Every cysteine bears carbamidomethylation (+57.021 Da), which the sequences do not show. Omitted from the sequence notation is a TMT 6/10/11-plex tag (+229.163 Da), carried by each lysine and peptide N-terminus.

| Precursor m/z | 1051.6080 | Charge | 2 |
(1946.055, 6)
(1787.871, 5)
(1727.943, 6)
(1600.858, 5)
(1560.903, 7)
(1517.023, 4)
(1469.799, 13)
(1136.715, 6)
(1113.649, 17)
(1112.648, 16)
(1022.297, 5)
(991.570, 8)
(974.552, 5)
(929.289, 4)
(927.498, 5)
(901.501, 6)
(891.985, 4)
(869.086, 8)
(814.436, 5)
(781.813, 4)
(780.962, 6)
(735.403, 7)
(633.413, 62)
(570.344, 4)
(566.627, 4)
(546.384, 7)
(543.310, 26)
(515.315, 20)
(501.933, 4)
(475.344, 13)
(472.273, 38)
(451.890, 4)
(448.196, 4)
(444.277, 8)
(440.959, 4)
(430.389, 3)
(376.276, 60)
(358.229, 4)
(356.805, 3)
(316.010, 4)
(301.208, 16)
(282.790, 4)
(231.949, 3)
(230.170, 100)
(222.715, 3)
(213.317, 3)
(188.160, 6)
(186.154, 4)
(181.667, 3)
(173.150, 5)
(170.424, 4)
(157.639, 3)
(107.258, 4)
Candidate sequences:
#1 AGNAPKDEIDSAVK	0.99
PTMs: only the fixed ones | Theoretical neutral mass: 2101.1988 Da | Precursor mass error: +1.3 ppm | Intensity explained: 74% | Backbone bonds with an ion: 9 of 13 | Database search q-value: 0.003 | Protein match: Tryptophan--tRNA ligase, cytoplasmic (Wars1, P32921) | Position in protein: 32-45 | Protein's organism: Mus musculus | Neutral mass: 2101.201 Da | Stretches of unproven order: P5-D7, E8-D10
Annotation: 376.276 = y1, 475.344 = y2, 546.384 = y3, 633.413 = y4, 901.501 = y13^2, 301.208 = b1, 358.229 = b2, 472.273 = b3, 543.310 = b4, 1112.648 = b7, 1469.799 = b10, 735.403 = b10^2, 814.436 = b12^2, 1727.943 = y12-NH3, 444.277 = a3, 515.315 = a4, 570.344 = internal-PKD, 927.498 = internal-PKDEID, 230.170 = whole tag, 1113.649 = b7 isotope

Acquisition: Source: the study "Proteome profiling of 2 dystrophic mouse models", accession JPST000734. The sample was obtained from Mus musculus. The sample: strain: C57BL/6 background; material: tibialis anterior muscle; health: mixed: healthy and Duchenne muscular dystrophy models; time: 16 weeks of age; multiplexed genotypes: wild type, mdx, mdx52 (3 mice each); fraction: IEF fraction 61. Enzyme used for proteolysis: trypsin. For these measurements the instrument was Q Exactive and fragmentation was done by HCD.